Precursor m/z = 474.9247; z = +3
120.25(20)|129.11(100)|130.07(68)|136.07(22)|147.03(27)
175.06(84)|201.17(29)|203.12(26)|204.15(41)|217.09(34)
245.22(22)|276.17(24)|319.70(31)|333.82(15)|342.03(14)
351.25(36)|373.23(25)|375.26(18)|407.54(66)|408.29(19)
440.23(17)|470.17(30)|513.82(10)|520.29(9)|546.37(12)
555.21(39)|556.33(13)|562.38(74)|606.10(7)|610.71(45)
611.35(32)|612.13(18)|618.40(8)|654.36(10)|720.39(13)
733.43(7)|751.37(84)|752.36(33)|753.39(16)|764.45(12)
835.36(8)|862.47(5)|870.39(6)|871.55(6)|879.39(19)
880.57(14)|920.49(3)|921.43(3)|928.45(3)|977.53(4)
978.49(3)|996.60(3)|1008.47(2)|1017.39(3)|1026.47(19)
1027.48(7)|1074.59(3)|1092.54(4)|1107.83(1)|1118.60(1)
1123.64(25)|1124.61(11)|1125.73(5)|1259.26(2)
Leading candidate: MAPPFKPVGFFGK
Match confidence: firm
Modifications: none
Molecular formula: C71H103N15O14S
Calculated monoisotopic mass: 1421.7530 Da
Precursor mass error: -0.5 ppm
Bond coverage: 10 of 12
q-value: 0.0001
Observed mass: 1421.752 Da
Residues whose order the peaks leave open: M1-A2, G9-F10
Peak labels: immonium F (120.25), y(1)-H2O (129.11), y(1) (147.03), a(2) (175.06), b(2) (203.12), y(2) (204.15), y(3) (351.25), y(10)+++ (375.26), y(8)++ (440.23), y(9)++ (513.82), y(5) (555.21), y(5) iso1 (556.33), y(10)++ (562.38), y(11)++ or b(11)++ (610.71), y(6) (654.36), y(7) (751.37), y(7) iso1 (752.36), y(8)-NH3 (862.47), y(8) (879.39), y(9) (1026.47), y(9) iso1 (1027.48), y(10) (1123.64), y(10) iso1 (1124.61)

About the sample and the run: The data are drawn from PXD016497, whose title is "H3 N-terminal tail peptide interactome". Organism(s): Xenopus laevis. The sample: material: egg extract; extract: biotinylated H3.3 N-terminal tail peptide pull-down, streptavidin beads. Protease: trypsin. Instrument: Orbitrap Fusion, HCD. Fragment masses are of low resolution, good to about 0.5 m/z.